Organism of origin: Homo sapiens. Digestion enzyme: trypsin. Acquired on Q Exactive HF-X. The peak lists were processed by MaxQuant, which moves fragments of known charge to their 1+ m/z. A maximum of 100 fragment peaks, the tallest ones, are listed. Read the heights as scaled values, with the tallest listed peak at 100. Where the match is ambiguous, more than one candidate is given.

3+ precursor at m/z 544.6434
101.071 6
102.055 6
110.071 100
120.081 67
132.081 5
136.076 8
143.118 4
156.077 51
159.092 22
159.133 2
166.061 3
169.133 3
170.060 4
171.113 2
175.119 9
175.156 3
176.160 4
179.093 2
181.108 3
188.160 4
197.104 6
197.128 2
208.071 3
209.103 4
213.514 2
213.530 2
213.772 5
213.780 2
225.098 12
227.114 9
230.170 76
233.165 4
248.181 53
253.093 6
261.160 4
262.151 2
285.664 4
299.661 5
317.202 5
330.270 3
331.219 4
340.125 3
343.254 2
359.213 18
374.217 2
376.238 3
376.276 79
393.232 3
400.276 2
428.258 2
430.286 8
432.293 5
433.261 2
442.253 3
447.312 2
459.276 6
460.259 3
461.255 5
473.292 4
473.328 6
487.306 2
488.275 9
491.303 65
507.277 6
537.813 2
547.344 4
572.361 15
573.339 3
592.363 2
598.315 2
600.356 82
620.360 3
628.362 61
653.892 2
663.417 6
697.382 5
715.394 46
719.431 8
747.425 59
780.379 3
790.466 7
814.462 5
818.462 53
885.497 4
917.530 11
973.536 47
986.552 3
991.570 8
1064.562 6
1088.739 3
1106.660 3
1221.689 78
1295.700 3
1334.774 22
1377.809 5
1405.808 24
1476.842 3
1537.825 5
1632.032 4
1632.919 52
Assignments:
m/z 110.071: Imm-H
m/z 600.356: b3
m/z 376.276: y1
m/z 230.170: intact tag
m/z 120.081: Imm-F
m/z 491.303: y2
m/z 628.362: y3
m/z 747.425: b4
m/z 818.462: b5
m/z 715.394: y4
m/z 359.213: b1
m/z 572.361: a3
m/z 225.098: internal SH
m/z 917.530: b6
m/z 719.431: a4
m/z 790.466: a5
m/z 253.093: internal HD
m/z 459.276: a2
m/z 101.071: Imm-Q
m/z 102.055: Imm-E
m/z 197.104: internal SH-CO
m/z 814.462: y5
m/z 697.382: y4-H2O
m/z 885.497: y6
m/z 331.219: a1
m/z 473.292: y2-H2O
m/z 233.165: internal LF-CO
m/z 261.160: internal LF
m/z 143.118: internal AV-CO
m/z 986.552: b7-H2O
m/z 460.259: internal QLFA
m/z 340.125: internal SHD
m/z 171.113: internal AV
Proposed peptides:
  [+229.1629]-EQLFAVSHDK[+229.1629] [99%]
Modified residues: a TMT 6/10/11-plex tag on the N-terminus and a TMT 6/10/11-plex tag on K10
Formula: C68[13C]8H120N16[15N]2O21
Calculated mass: 1630.9085 Da
Error: -0.0 ppm
Cleavages seen: 8 of 9
From protein: Presequence protease, mitochondrial (PITRM1, Q5JRX3)
Location: 991-1000
Measured neutral mass: 1630.908 Da
Residues whose order the peaks leave open: Q2-L3